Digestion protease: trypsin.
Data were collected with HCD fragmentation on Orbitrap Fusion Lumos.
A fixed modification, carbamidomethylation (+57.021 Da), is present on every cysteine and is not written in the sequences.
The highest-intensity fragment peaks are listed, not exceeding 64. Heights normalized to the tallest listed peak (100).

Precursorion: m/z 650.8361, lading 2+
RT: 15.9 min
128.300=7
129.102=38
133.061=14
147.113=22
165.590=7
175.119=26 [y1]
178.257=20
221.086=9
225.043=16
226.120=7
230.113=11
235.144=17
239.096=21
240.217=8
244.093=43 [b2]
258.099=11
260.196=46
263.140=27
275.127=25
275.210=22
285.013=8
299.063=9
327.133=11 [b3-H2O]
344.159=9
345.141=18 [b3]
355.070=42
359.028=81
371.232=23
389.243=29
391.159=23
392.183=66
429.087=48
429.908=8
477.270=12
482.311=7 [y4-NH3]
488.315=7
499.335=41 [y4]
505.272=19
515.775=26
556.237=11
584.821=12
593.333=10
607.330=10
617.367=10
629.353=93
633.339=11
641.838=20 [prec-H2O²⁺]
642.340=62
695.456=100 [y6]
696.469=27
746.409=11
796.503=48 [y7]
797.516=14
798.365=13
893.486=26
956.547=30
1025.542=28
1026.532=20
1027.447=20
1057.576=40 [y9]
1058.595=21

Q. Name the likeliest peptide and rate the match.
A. DQTCTPVPVKR
Match confidence: secure